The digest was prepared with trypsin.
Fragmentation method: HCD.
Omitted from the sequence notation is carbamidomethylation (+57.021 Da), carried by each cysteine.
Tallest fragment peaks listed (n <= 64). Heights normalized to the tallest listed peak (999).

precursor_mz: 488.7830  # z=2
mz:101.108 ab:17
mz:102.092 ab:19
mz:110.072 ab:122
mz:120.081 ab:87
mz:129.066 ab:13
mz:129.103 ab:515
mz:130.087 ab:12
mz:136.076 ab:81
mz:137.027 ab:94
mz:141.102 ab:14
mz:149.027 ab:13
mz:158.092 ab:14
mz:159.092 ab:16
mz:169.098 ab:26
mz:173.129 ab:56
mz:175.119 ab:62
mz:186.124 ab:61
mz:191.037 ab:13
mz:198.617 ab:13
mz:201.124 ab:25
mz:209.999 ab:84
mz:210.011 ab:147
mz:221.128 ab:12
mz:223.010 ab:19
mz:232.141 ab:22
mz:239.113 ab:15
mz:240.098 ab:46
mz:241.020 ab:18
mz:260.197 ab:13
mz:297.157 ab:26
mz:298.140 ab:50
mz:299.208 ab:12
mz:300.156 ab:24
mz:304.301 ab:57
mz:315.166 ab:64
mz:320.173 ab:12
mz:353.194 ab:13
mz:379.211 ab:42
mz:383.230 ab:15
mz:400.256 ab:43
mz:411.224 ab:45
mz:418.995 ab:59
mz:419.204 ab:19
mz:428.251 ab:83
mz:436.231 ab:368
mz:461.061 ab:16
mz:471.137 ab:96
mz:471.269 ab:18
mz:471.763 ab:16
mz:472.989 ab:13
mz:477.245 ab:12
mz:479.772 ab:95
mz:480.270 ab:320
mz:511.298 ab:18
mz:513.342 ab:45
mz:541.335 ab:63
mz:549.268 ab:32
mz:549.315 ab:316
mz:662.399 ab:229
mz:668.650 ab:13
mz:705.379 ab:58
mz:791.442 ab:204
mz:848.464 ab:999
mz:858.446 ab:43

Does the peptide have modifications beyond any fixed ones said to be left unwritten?
Nope.

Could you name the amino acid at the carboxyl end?
It is arginine (R).

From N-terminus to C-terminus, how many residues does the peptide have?
Residues: 9.

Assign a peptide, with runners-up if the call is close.
KGELLGFGR (prob. 0.99)

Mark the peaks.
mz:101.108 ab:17 a1
mz:102.092 ab:19 unassigned
mz:110.072 ab:122 unassigned
mz:120.081 ab:87 F immonium
mz:129.066 ab:13 unassigned
mz:129.103 ab:515 unassigned
mz:130.087 ab:12 unassigned
mz:136.076 ab:81 unassigned
mz:137.027 ab:94 unassigned
mz:141.102 ab:14 unassigned
mz:149.027 ab:13 unassigned
mz:158.092 ab:14 y1-NH3
mz:159.092 ab:16 unassigned
mz:169.098 ab:26 b2-NH3
mz:173.129 ab:56 unassigned
mz:175.119 ab:62 y1
mz:186.124 ab:61 b2
mz:191.037 ab:13 unassigned
mz:198.617 ab:13 unassigned
mz:201.124 ab:25 unassigned
mz:209.999 ab:84 unassigned
mz:210.011 ab:147 unassigned
mz:221.128 ab:12 unassigned
mz:223.010 ab:19 unassigned
mz:232.141 ab:22 y2
mz:239.113 ab:15 unassigned
mz:240.098 ab:46 unassigned
mz:241.020 ab:18 unassigned
mz:260.197 ab:13 unassigned
mz:297.157 ab:26 b3-H2O
mz:298.140 ab:50 b3-NH3
mz:299.208 ab:12 unassigned
mz:300.156 ab:24 int(GEL)
mz:304.301 ab:57 unassigned
mz:315.166 ab:64 b3
mz:320.173 ab:12 unassigned
mz:353.194 ab:13 unassigned
mz:379.211 ab:42 y3
mz:383.230 ab:15 unassigned
mz:400.256 ab:43 a4
mz:411.224 ab:45 b4-NH3
mz:418.995 ab:59 unassigned
mz:419.204 ab:19 y4-NH3
mz:428.251 ab:83 b4
mz:436.231 ab:368 y4
mz:461.061 ab:16 unassigned
mz:471.137 ab:96 unassigned
mz:471.269 ab:18 unassigned
mz:471.763 ab:16 unassigned
mz:472.989 ab:13 unassigned
mz:477.245 ab:12 unassigned
mz:479.772 ab:95 unassigned
mz:480.270 ab:320 precursor-NH3++
mz:511.298 ab:18 unassigned
mz:513.342 ab:45 a5
mz:541.335 ab:63 b5
mz:549.268 ab:32 unassigned
mz:549.315 ab:316 y5
mz:662.399 ab:229 y6
mz:668.650 ab:13 unassigned
mz:705.379 ab:58 unassigned
mz:791.442 ab:204 y7
mz:848.464 ab:999 y8
mz:858.446 ab:43 unassigned

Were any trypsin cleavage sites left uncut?
Yes: after K1 (1 in all).

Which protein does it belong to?
Protein ZNF365 (ZNF365, Q70YC5), residues 379 to 387.